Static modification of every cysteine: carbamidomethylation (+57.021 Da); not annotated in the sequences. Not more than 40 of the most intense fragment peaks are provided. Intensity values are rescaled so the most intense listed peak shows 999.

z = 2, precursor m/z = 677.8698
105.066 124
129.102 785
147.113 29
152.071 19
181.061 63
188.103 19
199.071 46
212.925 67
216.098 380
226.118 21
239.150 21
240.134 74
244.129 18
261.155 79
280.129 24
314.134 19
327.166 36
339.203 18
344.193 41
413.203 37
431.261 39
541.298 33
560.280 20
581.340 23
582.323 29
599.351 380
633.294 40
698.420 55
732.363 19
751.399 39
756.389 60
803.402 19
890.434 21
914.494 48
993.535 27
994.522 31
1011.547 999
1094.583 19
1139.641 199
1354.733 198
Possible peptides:
1. SQKPSEVPAGLNK (confident, 99%)
Mods: none; Elemental formula: C58H99N17O20; Precursor error: -0.1 ppm; Bonds covered: 8 of 12; Neutral mass: 1353.725 Da; Residues the ladder does not order: S1-Q2, S5-E6, P8-A9, G10-L11
Annotation: 147.113 is y1; 261.155 is y2; 431.261 is y4; 599.351 is y6; 698.420 is y7; 914.494 is y9; 1011.547 is y10; 1139.641 is y11; 216.098 is b2; 344.193 is b3; 756.389 is b7; 1094.583 is b11; 129.102 is y1-H2O; 244.129 is y2-NH3; 582.323 is y6-NH3; 993.535 is y10-H2O; 994.522 is y10-NH3; 199.071 is b2-NH3; 327.166 is b3-NH3; 188.103 is a2; 1354.733 is p; 226.118 is int. PAG; 314.134 is int. PSE; 339.203 is int. PAGL; 413.203 is int. PSEV

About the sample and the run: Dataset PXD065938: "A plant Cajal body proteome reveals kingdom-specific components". Species sampled: Nicotiana benthamiana. Sample conditions: material: leaf; extract: streptavidin-enriched biotinylated proteins; treatment: biotin labelling; method: Q Exactive HF, top7; pooled peak list. Proteins were digested with trypsin. The peak lists were processed by MaxQuant, which moves fragments of known charge to their 1+ m/z.